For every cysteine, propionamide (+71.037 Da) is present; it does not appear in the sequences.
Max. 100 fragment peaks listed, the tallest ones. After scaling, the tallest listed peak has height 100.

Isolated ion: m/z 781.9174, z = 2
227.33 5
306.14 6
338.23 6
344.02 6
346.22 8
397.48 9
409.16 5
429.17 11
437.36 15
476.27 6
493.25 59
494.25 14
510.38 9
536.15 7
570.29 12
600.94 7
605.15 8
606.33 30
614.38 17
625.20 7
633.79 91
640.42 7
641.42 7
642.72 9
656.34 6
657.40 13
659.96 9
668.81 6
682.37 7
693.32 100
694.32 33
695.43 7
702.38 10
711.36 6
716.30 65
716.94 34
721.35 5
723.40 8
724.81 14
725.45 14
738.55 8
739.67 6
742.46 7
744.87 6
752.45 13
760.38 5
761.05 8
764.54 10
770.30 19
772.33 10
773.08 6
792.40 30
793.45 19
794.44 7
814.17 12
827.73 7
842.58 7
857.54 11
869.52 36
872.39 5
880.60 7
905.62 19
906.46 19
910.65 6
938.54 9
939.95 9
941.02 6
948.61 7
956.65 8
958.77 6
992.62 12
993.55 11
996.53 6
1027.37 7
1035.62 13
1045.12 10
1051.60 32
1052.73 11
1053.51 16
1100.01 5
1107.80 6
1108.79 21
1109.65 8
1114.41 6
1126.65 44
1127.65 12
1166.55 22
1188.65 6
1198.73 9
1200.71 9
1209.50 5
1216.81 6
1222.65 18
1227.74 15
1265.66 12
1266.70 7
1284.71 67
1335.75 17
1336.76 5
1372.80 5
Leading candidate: LIAVIGDEDTVTGFL - 0.99
Formula: C71H115N15O24
Calculated monoisotopic mass: 1561.8239 Da
Cleavages seen: 10 of 14
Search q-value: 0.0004
Protein: V-type proton ATPase subunit F (ATP6V1F, Q16864)
Position in protein: 7-21
Organism: Homo sapiens
Peaks accounted for: 227.33 = b2; 437.36 = y4; 510.38 = b5; 682.37 = b7; 752.45 = y7; 996.53 = y9; 1053.51 = y10; 1126.65 = b11; 1127.65 = b11 iso1; 1166.55 = y11; 1227.74 = b12; 1265.66 = y12; 1284.71 = b13

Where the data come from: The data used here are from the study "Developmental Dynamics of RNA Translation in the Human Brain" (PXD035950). Sample from Homo sapiens. Recorded for this sample: material: neurons. Proteins were cut into peptides with trypsin. Spectra were acquired by CID fragmentation; the instrument was LTQ Orbitrap Velos. Low-resolution MS/MS; allow 0.5 m/z on fragment masses.